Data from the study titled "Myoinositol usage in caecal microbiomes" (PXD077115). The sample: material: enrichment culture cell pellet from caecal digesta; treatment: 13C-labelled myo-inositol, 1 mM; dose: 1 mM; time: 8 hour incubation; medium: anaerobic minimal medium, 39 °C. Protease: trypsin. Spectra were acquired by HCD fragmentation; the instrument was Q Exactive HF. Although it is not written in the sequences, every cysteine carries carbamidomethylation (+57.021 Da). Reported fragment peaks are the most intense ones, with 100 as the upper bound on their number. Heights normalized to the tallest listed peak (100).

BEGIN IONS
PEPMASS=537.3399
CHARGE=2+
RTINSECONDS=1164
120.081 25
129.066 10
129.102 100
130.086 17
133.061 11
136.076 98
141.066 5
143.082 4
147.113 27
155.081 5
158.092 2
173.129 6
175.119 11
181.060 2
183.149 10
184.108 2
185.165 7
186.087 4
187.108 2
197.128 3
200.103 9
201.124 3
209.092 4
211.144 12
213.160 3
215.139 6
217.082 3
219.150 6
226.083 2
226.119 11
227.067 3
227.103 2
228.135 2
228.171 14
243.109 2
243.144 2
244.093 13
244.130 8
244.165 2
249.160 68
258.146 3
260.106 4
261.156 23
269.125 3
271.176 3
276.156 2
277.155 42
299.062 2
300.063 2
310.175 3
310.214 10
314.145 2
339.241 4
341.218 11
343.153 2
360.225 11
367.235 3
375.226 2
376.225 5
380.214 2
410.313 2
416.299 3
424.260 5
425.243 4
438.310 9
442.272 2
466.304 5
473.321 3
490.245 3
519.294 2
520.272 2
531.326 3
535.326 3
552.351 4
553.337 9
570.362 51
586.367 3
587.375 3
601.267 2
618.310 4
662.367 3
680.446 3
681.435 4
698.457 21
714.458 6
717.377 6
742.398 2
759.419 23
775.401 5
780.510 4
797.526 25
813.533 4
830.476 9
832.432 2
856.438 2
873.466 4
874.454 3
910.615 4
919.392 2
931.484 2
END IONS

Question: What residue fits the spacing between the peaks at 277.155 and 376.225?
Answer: The gap amounts to 99.070; the matching residue is valine (V) at residue mass 99.068.

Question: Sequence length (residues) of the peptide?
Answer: 9 residues.

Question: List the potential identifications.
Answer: YLVKPIVNK, near certain

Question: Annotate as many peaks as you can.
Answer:
ion	m/z
y1	147.113
y2	261.156
y3	360.225
y5	570.362
y6	698.457
y7	797.526
y8	910.615
b2	277.155
b3	376.225
b6	714.458
y1-18	129.102
y1-17	130.086
y2-18	243.144
y2-17	244.130
y5-17	553.337
y6-17	681.435
y6-17^2+	341.218
a2	249.160
PI-28 internal	183.149
LV-28 internal	185.165
PI internal	211.144
LV internal	213.160
VK internal	228.171
PIV internal	310.214
KPI internal	339.241
LVKP internal	438.310
immonium Y	136.076

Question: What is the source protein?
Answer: Aminopeptidase (ENPEP, A0A8V0XJV4), residues 707 to 715.

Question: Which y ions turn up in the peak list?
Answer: y1, y2, y3, y5, y6, y7 and y8.